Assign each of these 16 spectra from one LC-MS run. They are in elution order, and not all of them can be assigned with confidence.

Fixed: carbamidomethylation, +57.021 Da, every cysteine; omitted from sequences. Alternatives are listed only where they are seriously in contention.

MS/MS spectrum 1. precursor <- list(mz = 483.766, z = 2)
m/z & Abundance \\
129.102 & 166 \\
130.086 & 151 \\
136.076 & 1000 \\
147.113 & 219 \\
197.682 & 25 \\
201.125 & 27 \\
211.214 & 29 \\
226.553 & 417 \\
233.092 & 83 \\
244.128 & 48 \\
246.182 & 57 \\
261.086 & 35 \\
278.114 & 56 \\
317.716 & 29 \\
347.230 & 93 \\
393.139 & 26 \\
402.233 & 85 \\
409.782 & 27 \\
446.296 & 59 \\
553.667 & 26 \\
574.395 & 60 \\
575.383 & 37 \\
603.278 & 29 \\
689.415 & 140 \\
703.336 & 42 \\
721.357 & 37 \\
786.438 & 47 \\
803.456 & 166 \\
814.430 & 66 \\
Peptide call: YNDKVTVK
Confidence: firm
Not ruled out: nothing close
Fragment matches: 129.102 [y1-H2O]; 130.086 [y1-NH3]; 136.076 [immonium Y]; 147.113 [y1]; 201.125 [int(VT)]; 244.128 [int(DK)]; 246.182 [y2]; 261.086 [b2-NH3]; 278.114 [b2]; 347.230 [y3]; 393.139 [b3]; 402.233 [y7^2+]; 446.296 [y4]; 574.395 [y5]; 603.278 [b5-NH3]; 689.415 [y6]; 703.336 [b6-H2O]; 721.357 [b6]; 786.438 [y7-NH3]; 803.456 [y7]

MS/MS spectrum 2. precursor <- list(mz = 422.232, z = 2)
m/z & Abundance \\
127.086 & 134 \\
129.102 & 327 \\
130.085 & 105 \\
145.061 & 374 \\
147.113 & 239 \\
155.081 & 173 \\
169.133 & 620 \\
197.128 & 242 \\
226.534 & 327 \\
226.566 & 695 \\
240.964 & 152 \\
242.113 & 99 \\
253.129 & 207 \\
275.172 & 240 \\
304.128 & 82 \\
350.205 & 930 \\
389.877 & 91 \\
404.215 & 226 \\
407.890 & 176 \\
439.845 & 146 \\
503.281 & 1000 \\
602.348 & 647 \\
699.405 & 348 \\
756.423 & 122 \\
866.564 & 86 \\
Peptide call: SGPVVEGAK
Confidence: firm
Not ruled out: nothing close
Fragment matches: 127.086 [int(GP-CO)]; 129.102 [y1-H2O]; 130.085 [y1-NH3]; 145.061 [b2]; 147.113 [y1]; 155.081 [int(GP)]; 169.133 [int(PV-CO)]; 197.128 [int(PV)]; 242.113 [b3]; 275.172 [y3]; 350.205 [y7^2+]; 404.215 [y4]; 503.281 [y5]; 602.348 [y6]; 699.405 [y7]; 756.423 [y8]

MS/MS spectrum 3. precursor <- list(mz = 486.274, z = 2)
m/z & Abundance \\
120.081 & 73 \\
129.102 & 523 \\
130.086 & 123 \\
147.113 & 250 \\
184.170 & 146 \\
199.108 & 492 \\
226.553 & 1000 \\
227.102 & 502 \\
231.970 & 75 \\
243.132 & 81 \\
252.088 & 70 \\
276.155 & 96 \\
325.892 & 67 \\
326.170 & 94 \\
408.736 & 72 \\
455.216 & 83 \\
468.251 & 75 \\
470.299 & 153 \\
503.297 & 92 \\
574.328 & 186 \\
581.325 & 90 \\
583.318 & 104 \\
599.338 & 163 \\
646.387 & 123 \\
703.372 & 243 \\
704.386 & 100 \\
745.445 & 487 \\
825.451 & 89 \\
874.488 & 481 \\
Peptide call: PEVEKLEK
Confidence: firm
Not ruled out: nothing close
Fragment matches: 129.102 [y1-H2O]; 130.086 [y1-NH3]; 147.113 [y1]; 199.108 [a2]; 227.102 [b2]; 243.132 [int(LE)]; 276.155 [y2]; 326.170 [b3]; 455.216 [b4]; 470.299 [int(VEKL)]; 583.318 [b5]; 646.387 [y5]; 745.445 [y6]; 874.488 [y7]

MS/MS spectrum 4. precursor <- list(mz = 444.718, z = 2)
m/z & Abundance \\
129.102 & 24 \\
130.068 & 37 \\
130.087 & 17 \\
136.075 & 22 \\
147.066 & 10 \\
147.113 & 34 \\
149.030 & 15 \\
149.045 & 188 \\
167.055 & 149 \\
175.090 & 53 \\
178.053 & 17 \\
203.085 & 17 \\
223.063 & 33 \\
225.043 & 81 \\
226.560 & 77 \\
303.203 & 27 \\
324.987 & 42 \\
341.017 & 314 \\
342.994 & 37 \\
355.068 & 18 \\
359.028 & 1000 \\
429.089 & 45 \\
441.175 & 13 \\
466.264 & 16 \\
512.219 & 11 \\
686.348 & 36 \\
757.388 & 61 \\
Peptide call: MAGYYGVK
Confidence: good
Not ruled out: nothing close
Fragment matches: 129.102 [y1-H2O]; 130.087 [y1-NH3]; 136.075 [immonium Y]; 147.113 [y1]; 175.090 [a2]; 203.085 [b2]; 303.203 [y3]; 466.264 [y4]; 686.348 [y6]; 757.388 [y7]

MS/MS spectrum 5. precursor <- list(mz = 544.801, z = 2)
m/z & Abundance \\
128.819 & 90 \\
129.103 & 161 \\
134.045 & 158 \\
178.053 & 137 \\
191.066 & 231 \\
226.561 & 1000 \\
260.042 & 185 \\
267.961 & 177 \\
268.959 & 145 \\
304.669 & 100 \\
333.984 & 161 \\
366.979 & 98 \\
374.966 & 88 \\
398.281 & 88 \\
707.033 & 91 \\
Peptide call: KVAVQLGTTGD
Confidence: good
Not ruled out: nothing close
Fragment matches: 134.045 [y1]; 191.066 [y2]; 398.281 [b4]

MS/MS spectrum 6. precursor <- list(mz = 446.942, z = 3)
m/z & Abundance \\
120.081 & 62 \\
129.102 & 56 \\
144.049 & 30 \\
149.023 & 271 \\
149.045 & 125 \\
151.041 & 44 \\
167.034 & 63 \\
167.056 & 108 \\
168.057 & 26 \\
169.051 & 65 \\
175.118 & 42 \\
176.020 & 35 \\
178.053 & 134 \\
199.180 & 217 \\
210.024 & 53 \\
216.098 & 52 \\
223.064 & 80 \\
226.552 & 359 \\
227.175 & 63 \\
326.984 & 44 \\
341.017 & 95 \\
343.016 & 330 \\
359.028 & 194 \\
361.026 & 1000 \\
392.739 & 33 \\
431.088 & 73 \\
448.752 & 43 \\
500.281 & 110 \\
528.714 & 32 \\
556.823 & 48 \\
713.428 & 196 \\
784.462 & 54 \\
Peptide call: LLLSQAPIKAER
Confidence: good
Not ruled out: nothing close
Fragment matches: 175.118 [y1]; 199.180 [a2]; 227.175 [b2]; 392.739 [y7^2+]; 500.281 [y9^2+]; 556.823 [y10^2+]; 713.428 [y6]; 784.462 [y7]

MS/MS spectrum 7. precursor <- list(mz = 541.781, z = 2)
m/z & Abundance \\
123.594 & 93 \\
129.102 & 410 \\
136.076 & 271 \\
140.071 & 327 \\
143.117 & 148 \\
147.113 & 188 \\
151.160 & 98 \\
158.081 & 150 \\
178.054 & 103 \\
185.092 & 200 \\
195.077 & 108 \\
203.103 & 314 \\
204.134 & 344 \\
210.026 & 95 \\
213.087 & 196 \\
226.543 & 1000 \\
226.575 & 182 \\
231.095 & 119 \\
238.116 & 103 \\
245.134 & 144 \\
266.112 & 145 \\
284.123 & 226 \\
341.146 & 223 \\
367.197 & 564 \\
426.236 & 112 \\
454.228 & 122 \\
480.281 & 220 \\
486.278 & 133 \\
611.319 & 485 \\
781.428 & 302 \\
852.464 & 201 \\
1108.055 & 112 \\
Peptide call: ETAGIMLYGK
Confidence: firm
Not ruled out: nothing close
Fragment matches: 129.102 [y1-H2O]; 136.076 [immonium Y]; 147.113 [y1]; 203.103 [a2]; 204.134 [y2]; 213.087 [b2-H2O]; 231.095 [b2]; 245.134 [int(IM)]; 284.123 [b3-H2O]; 341.146 [b4-H2O]; 367.197 [y3]; 454.228 [b5-H2O]; 480.281 [y4]; 611.319 [y5]; 781.428 [y7]; 852.464 [y8]

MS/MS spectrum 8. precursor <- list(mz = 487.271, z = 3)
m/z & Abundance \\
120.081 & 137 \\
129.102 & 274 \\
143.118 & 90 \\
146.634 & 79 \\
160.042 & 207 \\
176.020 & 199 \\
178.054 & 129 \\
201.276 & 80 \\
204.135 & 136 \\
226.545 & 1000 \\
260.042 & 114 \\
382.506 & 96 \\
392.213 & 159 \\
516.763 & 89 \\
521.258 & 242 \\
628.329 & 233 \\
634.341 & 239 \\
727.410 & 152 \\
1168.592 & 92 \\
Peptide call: KDLGVDVVIESTGK
Confidence: good
Not ruled out: nothing close
Fragment matches: 129.102 [y1-H2O]; 204.135 [y2]; 392.213 [y4]; 521.258 [y5]; 628.329 [b6]; 634.341 [y6]; 727.410 [b7]

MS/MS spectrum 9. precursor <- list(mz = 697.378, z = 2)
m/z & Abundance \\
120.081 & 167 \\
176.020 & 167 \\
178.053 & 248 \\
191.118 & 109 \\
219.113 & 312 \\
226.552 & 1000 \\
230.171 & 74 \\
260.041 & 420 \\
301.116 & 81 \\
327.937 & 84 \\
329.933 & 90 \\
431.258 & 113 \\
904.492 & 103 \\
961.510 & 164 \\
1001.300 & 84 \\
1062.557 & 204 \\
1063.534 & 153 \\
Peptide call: FAITGGPGYVIGNK
Confidence: good
Not ruled out: nothing close
Fragment matches: 120.081 [immonium F]; 191.118 [a2]; 219.113 [b2]; 431.258 [y4]; 904.492 [y9]; 961.510 [y10]; 1062.557 [y11]

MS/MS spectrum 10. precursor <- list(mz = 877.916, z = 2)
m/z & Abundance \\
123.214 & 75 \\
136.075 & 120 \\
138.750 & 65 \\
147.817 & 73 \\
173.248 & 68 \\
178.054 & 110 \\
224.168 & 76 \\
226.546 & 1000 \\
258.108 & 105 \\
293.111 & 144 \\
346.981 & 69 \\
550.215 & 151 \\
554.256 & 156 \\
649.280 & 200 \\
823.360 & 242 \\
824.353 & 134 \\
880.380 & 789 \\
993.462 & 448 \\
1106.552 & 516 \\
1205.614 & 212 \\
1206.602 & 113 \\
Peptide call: AGEYEVIIGGPDSYER
Confidence: good
Not ruled out: nothing close
Fragment matches: 136.075 [immonium Y]; 258.108 [b3]; 293.111 [int(EY)]; 550.215 [b5]; 554.256 [y4]; 649.280 [b6]; 823.360 [y7]; 880.380 [y8]; 993.462 [y9]; 1106.552 [y10]; 1205.614 [y11]

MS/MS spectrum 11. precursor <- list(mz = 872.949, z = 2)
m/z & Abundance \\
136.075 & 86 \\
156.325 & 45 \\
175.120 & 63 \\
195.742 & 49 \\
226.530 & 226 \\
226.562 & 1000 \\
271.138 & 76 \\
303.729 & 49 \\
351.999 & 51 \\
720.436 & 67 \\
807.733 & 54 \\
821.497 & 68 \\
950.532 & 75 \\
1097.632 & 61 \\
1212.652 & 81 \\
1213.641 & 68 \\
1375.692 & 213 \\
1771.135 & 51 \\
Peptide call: AAAGVYDFETGIYLVR
Confidence: good
Not ruled out: nothing close
Fragment matches: 136.075 [immonium Y]; 175.120 [y1]; 271.138 [b4]; 720.436 [y6]; 821.497 [y7]; 950.532 [y8]; 1375.692 [y11]

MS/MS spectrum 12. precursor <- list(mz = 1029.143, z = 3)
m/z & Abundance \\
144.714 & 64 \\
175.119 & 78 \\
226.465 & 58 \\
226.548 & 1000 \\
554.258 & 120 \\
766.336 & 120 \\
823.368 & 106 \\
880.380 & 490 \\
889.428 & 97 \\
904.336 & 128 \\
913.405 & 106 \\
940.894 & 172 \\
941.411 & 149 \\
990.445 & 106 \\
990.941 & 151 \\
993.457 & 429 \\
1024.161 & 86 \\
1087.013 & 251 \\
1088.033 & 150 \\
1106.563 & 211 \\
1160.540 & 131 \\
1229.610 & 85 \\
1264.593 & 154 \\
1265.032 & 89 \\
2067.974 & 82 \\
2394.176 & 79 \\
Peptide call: TDANGVAHFPAIDAGEYEVIIGGPDSYER with a sodium ion in place of a proton (+21.982 Da); the site is not settled
Confidence: tentative
Not ruled out: nothing close
Fragment matches: 175.119 [y1]; 554.258 [y4]; 766.336 [b8]; 823.368 [y7]; 880.380 [y8]; 913.405 [b9]; 940.894 [b18^2+]; 990.445 [b19^2+]; 990.941 [b19^2+ isotope]; 993.457 [y9]; 1087.013 [y20^2+]; 1106.563 [y10]; 1160.540 [b23^2+]; 1264.593 [y23^2+]

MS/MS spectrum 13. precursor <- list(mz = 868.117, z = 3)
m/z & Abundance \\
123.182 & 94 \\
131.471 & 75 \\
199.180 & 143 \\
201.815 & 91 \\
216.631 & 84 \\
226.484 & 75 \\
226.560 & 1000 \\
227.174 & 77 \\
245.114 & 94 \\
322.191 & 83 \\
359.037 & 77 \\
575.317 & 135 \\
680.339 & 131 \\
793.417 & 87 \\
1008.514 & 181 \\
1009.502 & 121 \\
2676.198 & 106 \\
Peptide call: LLSNFSTSSVIGSSTIGSAIAAHVGPE
Confidence: tentative
Not ruled out: nothing close
Fragment matches: 199.180 [a2]; 227.174 [b2]; 245.114 [y2]; 575.317 [b5]; 680.339 [y7]; 793.417 [y8]; 1008.514 [y11]

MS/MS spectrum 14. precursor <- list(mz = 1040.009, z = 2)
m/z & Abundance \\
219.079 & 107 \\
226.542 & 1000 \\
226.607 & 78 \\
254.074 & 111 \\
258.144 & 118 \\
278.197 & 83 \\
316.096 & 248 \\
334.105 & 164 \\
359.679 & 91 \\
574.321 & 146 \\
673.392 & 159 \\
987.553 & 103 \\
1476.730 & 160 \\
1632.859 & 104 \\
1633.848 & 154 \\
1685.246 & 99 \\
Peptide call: DMSIGVDTCLNTVVDAIQK
Confidence: good
Not ruled out: nothing close
Fragment matches: 219.079 [a2]; 258.144 [y2-NH3]; 316.096 [b3-H2O]; 334.105 [b3]; 574.321 [y5]; 673.392 [y6]; 987.553 [y9]; 1476.730 [y13]

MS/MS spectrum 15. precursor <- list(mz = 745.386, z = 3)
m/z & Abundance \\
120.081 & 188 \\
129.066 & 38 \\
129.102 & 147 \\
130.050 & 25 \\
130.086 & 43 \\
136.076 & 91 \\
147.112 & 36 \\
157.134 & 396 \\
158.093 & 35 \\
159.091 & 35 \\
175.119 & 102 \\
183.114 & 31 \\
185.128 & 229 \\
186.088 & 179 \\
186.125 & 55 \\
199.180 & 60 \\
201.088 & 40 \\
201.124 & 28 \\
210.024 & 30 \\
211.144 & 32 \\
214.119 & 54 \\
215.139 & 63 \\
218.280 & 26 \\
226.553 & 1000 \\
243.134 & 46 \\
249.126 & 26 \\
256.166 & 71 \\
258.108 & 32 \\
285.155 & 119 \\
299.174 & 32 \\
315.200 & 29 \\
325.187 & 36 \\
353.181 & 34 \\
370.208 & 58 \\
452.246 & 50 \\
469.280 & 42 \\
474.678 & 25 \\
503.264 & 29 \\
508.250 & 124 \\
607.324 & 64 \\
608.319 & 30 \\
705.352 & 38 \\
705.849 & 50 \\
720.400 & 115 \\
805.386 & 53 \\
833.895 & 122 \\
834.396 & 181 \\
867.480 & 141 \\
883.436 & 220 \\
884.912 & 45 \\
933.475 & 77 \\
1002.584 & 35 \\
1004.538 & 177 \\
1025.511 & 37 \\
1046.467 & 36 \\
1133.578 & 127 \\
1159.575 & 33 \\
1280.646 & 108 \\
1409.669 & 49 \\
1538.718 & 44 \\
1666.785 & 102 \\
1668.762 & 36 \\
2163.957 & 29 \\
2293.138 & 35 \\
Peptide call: AIANVVGAEEFEHFLVGFER
Confidence: good
Not ruled out: nothing close
Fragment matches: 120.081 [immonium F]; 129.066 [int(GA)]; 157.134 [a2]; 158.093 [y1-NH3]; 175.119 [y1]; 185.128 [b2]; 186.088 [int(AN)]; 186.125 [int(NV-CO)]; 201.088 [int(AE)]; 214.119 [int(NV)]; 256.166 [b3]; 258.108 [int(GAE)]; 285.155 [int(ANV)]; 299.174 [int(IAN)]; 353.181 [b4-NH3]; 370.208 [b4]; 452.246 [b5-NH3]; 469.280 [b5]; 508.250 [y4]; 607.324 [y5]; 705.352 [y11^2+]; 705.849 [y11^2+ isotope]; 720.400 [y6]; 805.386 [y13^2+]; 833.895 [y14^2+]; 834.396 [y14^2+ isotope]; 867.480 [y7]; 883.436 [y15^2+]; 1004.538 [y8]; 1025.511 [y18^2+]; 1133.578 [y9]; 1280.646 [y10]; 1409.669 [y11]; 1538.718 [y12]; 1666.785 [y14]

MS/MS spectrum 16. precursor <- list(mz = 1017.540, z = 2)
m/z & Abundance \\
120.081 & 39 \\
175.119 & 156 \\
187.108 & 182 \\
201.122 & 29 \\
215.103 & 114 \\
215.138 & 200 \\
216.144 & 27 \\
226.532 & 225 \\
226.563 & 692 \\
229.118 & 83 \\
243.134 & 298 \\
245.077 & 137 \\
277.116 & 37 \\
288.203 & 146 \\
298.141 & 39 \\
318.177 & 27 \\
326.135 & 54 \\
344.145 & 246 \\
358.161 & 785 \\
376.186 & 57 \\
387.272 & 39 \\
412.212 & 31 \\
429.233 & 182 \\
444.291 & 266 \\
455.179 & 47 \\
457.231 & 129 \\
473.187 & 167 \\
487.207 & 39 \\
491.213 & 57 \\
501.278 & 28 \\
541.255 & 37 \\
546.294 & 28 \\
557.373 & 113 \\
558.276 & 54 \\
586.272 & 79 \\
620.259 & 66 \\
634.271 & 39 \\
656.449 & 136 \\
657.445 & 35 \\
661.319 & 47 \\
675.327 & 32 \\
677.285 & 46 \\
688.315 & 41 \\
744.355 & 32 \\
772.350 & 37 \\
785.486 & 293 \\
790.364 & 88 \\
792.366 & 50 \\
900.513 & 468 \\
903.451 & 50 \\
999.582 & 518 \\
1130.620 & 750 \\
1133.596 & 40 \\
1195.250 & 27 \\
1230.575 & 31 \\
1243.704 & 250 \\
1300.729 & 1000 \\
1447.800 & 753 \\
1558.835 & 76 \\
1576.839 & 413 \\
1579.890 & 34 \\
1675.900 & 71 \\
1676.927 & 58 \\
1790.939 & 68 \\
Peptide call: IEDVEFGLMVDEVIGVLR isolated at M+1
Confidence: firm
Not ruled out: nothing close
Fragment matches: 120.081 [immonium F]; 175.119 [y1]; 187.108 [int(DV-CO)]; 201.122 [int(VE-CO)]; 215.103 [int(DV)]; 215.138 [a2]; 216.144 [a2 isotope]; 229.118 [int(VE)]; 243.134 [b2]; 245.077 [int(ED)]; 277.116 [int(EF)]; 288.203 [y2]; 326.135 [int(EDV-H2O)]; 344.145 [int(EDV)]; 358.161 [b3]; 376.186 [int(VEF)]; 387.272 [y3]; 429.233 [a4]; 444.291 [y4]; 457.231 [b4]; 473.187 [int(EDVE)]; 491.213 [int(DVEF)]; 557.373 [y5]; 558.276 [a5]; 586.272 [b5]; 656.449 [y6]; 772.350 [b7-H2O]; 785.486 [y7]; 790.364 [b7]; 900.513 [y8]; 903.451 [b8]; 999.582 [y9]; 1130.620 [y10]; 1230.575 [b11-H2O]; 1243.704 [y11]; 1300.729 [y12]; 1447.800 [y13]; 1558.835 [y14-H2O]; 1576.839 [y14]; 1675.900 [y15]; 1790.939 [y16]

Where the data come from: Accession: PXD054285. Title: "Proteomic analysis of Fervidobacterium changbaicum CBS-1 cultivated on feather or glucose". Sample species: Fervidobacterium changbaicum. Comparative shotgun proteomics of the thermophilic bacterium Fervidobacterium changbaicum CBS-1 grown anaerobically on chicken feather or glucose as sole carbon source. Cellular proteome and exoproteome were analysed to find enzymes involved in feather keratin degradation. Protein cleavage by trypsin. Instrument = Orbitrap Exploris 480.